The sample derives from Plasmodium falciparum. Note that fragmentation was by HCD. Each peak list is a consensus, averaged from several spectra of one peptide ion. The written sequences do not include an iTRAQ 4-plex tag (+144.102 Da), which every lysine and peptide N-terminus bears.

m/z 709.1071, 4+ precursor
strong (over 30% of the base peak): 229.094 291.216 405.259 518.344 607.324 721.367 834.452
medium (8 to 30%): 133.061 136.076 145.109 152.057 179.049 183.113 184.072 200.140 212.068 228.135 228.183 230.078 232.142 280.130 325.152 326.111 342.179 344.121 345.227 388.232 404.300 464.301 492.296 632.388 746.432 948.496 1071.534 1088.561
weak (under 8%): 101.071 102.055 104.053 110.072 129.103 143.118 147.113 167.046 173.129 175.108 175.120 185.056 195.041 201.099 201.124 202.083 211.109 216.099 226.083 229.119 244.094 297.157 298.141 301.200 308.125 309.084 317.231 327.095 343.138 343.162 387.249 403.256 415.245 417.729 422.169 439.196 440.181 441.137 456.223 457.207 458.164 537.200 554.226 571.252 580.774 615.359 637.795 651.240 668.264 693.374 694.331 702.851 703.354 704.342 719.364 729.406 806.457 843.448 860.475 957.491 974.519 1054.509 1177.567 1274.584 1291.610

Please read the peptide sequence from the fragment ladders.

The precursor at m/z 709.1071, charge 4+, has a neutral mass of 2832.399 Da.

The y ladder begins at 19.018 (water plus a proton) and is read from the C-terminus:
y1 291.216: +272.198 = K(+144.10)
y2 405.259: +114.043 = N
y3 518.344: +113.085 = L/I
y4 632.388: +114.044 = N
y5 746.432: +114.044 = N
y6 860.475: +114.043 = N
y7 974.519: +114.044 = N
y8 1088.561: +114.042 = N
MH+ minus the last y ion: 1744.85 = a gap of unknown composition

b series, reading in from the N-terminus, initial value a proton (1.007):
b1 232.142: +231.135 = S with the terminal +144.10
b2 345.227: +113.085 = L/I
b3 492.296: +147.069 = F
b4 607.324: +115.028 = D
b5 721.367: +114.043 = N
b6 834.452: +113.085 = L/I
b7 948.496: +114.044 = N
b9 1177.567: +229.071 = a gap that fits D + N (order open)
b10 1291.610: +114.043 = N

Joining the ladders at b 1291.610 and y 1088.561: 454.24 = a gap of unknown composition

Putting the steps together: SLFDNLN[gap 229.071]N[gap 454.24]NNNNNLNK. This is not a full sequence. Mass does not tell L from I, so L stands for either.

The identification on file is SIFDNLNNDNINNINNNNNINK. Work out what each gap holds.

229.071: ND, 229.070 by calculation
454.24: INNI, 454.254 by calculation
The whole peptide comes to 2832.399 Da, against 2832.399 measured.

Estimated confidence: 99%
Assigned peaks:
tag ion	145.109
int NL-CO	200.140
int NN-CO	201.099
int DN-CO	202.083
int NL	228.135
int NN	229.094
int DN	230.078
b1+	232.142
y1+	291.216
a2+	317.231
int NLN	342.179
int NNN	343.138
int DNL	343.162
int NND	344.121
b2+	345.227
y2-H2O+	387.249
y2-NH3+	388.232
y2+	405.259
int NLNN	456.223
int DNLN	457.207
int NNDN	458.164
a3+	464.301
b3+	492.296
y3+	518.344
b4+	607.324
y4-NH3+	615.359
y4+	632.388
a5+	693.374
b5-H2O+	703.354
b5-NH3+	704.342
b5+	721.367
y5-NH3+	729.406
y5+	746.432
a6+	806.457
b6+	834.452
y6-NH3+	843.448
y6+	860.475
b7+	948.496
y7-NH3+	957.491
y7+	974.519
y8-NH3+	1071.534
y8+	1088.561
b9+	1177.567
b10-NH3+	1274.584
b10+	1291.610